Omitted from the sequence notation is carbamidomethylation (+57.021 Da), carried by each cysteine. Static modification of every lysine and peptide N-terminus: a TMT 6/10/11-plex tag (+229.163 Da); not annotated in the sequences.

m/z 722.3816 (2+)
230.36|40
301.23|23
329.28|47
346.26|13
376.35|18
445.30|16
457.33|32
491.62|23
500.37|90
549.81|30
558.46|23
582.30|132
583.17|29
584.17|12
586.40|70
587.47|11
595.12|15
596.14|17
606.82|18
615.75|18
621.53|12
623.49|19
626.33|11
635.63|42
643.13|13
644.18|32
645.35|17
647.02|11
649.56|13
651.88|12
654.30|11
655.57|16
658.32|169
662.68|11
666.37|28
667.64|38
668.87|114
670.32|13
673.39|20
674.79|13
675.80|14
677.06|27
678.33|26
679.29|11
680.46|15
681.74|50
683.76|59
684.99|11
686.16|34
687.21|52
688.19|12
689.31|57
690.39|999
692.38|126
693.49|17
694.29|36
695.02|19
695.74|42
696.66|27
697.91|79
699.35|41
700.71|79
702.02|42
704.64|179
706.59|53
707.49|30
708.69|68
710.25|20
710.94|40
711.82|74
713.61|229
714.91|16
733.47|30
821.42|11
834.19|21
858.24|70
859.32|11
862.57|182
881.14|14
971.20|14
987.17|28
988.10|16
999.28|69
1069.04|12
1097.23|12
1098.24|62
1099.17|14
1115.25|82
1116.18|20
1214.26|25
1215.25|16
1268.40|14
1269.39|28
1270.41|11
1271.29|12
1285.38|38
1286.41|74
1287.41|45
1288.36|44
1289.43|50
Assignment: VQEFEHVNGR
Assignment confidence: 99%
Calculated monoisotopic mass: 1442.7469 Da; Source protein: Chromodomain-helicase-DNA-binding protein 4 (CHD4, Q14839); Residues: 1506-1515; Neutral mass: 1442.749 Da
Identified fragments:
y5 582.30
y7 +FE 858.24
y9 +QE 1115.25
b1 +V 329.28
b2 +Q 457.33
b3 +E 586.40
b4 +F 733.47
b5 +E 862.57
b6 +H 999.28
b6++ 500.37
b9 +VNG 1269.39
y6-NH3 694.29
a1 301.23
precursor-H2O++ 713.61
y5 isotope 583.17
b3 isotope 587.47
y7 isotope 859.32
y9 isotope 1116.18
b9 isotope 1270.41

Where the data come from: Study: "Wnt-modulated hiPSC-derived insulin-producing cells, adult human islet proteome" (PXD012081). Origin (species): Homo sapiens. Recorded for this sample: run type: fraction series; material: hiPSC-derived pancreatic endocrine cells and adult pancreatic islets (mixed in TMT pool); extract: basic pH reversed-phase peptide fraction. Proteins were subjected to digestion with trypsin. Instrument = Orbitrap Fusion; fragmentation = CID. Fragment m/z values are accurate only to about 0.5.